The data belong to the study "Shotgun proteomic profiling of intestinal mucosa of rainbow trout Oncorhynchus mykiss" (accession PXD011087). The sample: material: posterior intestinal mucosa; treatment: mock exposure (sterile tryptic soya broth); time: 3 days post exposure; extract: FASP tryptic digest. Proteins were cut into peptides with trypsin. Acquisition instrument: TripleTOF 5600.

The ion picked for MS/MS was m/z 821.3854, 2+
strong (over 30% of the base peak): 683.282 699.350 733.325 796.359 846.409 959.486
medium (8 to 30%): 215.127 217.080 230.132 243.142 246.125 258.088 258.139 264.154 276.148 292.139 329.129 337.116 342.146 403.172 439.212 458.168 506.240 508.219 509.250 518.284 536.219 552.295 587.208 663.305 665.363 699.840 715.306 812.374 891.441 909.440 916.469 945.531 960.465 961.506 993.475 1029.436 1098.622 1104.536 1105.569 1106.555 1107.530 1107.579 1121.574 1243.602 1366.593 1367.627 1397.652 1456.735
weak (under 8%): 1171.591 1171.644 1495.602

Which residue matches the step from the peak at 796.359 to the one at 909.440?
A difference of 113.081 is observed; it matches leucine or isoleucine (L/I), residue mass 113.084.

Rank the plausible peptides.
DEPGHFILPC[+57.0215]AEEK, probability 0.99

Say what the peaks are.
a2+ 217.080
internal PC[+57.0215] 258.088
internal PGH 292.139
internal PC[+57.0215]A 329.129
internal PGHF 439.212
internal PC[+57.0215]AE 458.168
a5+ 508.219
b5+ 536.219
internal PGHFI 552.295
b6+ 683.282
y12++ 699.350
y6-H2O+ 715.306
y6+ 733.325
b7+ 796.359
precursor-H2O++ 812.374
y7+ 846.409
b8-H2O+ 891.441
b8+ 909.440
y8+ 959.486
y9+ 1106.555
y10+ 1243.602
b12+ 1366.593

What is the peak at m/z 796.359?
m/z 796.359 is labelled b7+, which refers to the first 7 residues (DEPGHFI), charge 1+.

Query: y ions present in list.
y6, y7, y8, y9, y10 and y12.